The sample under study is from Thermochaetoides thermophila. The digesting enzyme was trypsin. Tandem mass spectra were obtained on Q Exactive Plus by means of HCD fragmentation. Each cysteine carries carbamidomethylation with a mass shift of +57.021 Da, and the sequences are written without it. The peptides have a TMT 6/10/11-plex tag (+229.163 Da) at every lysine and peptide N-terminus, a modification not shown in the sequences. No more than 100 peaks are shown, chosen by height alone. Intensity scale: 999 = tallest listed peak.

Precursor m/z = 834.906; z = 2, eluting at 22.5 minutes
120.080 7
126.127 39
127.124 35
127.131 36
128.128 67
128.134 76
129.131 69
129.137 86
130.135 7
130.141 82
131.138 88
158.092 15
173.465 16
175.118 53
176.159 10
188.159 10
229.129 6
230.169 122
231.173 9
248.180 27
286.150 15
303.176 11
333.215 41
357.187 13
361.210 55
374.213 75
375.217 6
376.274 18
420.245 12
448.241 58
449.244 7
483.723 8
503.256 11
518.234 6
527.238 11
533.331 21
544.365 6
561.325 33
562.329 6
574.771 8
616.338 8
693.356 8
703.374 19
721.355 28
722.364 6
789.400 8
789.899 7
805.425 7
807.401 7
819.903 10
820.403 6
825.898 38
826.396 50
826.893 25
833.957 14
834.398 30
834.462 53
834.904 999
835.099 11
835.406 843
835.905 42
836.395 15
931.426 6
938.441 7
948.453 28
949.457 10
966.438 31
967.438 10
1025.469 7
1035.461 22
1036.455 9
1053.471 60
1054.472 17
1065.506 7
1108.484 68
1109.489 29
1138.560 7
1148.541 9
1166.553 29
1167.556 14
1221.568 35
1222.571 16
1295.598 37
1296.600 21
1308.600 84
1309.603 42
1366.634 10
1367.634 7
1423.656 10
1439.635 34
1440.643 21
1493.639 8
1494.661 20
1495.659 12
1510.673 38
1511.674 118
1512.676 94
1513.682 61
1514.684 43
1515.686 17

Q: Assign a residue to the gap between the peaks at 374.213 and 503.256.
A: Spacing 129.043 -> glutamate (E), residue mass 129.043.

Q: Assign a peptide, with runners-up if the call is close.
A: MSICNMSIEAGAR (99%)

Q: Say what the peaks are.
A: reporter 126.13 | reporter 127.12 | reporter 127.13 | reporter 128.13 | reporter 128.13 | reporter 129.13 | reporter 129.14 | reporter 130.14 | reporter 130.14 | reporter 131.14 | y1-NH3 158.09 | y1 175.12 | y2-NH3 229.13 | tag ion 230.17 | tag ion 13C 231.17 | y3-NH3 286.15 | y3 303.18 | a1 333.22 | y4-NH3 357.19 | b1 361.21 | y4 374.21 | y4 13C 375.22 | a2 420.25 | b2 448.24 | b2 13C 449.24 | y5 503.26 | a3 533.33 | b3 561.33 | b3 13C 562.33 | y6 616.34 | a4 693.36 | y7 703.37 | b4 721.36 | b4 13C 722.36 | prec-H2O^2 825.90 | prec-NH3^2 826.40 | prec-NH3^2 13C 826.89 | prec^2 834.90 | prec^2 13C 835.41 | prec^2 13C2 835.91 | y9-NH3 931.43 | a6 938.44 | y9 948.45 | y9 13C 949.46 | b6 966.44 | b6 13C 967.44 | a7 1025.47 | b7-H2O 1035.46 | b7 1053.47 | b7 13C 1054.47 | y10 1108.48 | y10 13C 1109.49 | a8 1138.56 | b8-H2O 1148.54 | b8 1166.55 | b8 13C 1167.56 | y11 1221.57 | y11 13C 1222.57 | b9 1295.60 | b9 13C 1296.60 | y12 1308.60 | y12 13C 1309.60 | b10 1366.63 | b10 13C 1367.63 | b11 1423.66

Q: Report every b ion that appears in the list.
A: b1, b2, b3, b4, b6, b7, b8, b9, b10 and b11.

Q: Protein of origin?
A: 3-isopropylmalate dehydratase (CTHT_0030240, G0S3Q4, Chaetomium thermophilum), residues 229 to 241.

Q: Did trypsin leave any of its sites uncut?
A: It has none.